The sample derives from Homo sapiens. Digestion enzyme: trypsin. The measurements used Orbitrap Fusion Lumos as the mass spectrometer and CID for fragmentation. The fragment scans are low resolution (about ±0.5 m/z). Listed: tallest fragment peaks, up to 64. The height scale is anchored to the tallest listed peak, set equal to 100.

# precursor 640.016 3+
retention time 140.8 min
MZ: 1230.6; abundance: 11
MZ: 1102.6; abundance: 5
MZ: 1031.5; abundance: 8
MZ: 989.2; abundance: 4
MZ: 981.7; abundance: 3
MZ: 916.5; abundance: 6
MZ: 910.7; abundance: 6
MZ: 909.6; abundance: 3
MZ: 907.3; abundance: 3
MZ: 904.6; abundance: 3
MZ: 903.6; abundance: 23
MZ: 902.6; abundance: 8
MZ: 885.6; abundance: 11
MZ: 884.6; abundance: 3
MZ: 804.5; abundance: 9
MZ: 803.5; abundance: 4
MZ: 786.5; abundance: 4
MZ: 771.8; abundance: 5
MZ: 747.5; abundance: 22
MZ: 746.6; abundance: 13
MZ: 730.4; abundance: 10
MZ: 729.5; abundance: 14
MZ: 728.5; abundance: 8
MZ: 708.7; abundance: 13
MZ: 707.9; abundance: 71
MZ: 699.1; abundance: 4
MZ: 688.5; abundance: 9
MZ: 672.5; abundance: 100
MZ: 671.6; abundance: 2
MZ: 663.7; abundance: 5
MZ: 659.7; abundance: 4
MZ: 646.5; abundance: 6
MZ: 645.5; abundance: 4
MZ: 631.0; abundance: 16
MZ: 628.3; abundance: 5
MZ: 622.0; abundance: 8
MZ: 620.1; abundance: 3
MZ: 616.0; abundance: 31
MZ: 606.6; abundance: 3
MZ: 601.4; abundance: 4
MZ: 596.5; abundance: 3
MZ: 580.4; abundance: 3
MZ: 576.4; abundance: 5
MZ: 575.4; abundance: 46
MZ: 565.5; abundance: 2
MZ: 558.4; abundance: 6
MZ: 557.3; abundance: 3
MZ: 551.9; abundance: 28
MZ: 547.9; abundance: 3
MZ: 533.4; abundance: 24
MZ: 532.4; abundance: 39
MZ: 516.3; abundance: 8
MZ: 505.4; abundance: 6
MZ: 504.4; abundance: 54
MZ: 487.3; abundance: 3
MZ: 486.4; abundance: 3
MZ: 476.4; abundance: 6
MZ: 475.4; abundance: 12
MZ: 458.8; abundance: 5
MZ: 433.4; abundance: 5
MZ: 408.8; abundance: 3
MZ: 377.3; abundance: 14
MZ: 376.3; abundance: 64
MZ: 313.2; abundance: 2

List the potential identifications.
[TMT6plex]-ELEEWDAQLAQK[TMT6plex]
Confidence: 99%
Not ruled out: none in contention

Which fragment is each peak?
[(376.3, "y1+"), (377.3, "y1+ isotope"), (408.8, "y5++"), (486.4, "y2-H2O+"), (504.4, "y2+"), (505.4, "y2+ isotope"), (516.3, "b6++"), (551.9, "b7++"), (558.4, "y3-NH3+"), (575.4, "y3+"), (576.4, "y3+ isotope"), (601.4, "b3+"), (616.0, "b8++"), (672.5, "b9++"), (688.5, "y4+"), (707.9, "b10++"), (916.5, "b5+"), (1031.5, "b6+"), (1102.6, "b7+"), (1230.6, "b8+")]

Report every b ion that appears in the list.
b3, b5, b6, b7, b8, b9 and b10.

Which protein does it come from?
Ubiquitin carboxyl-terminal hydrolase 25 (USP25, Q9UHP3), residues 699 to 710.

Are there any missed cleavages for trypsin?
There are none.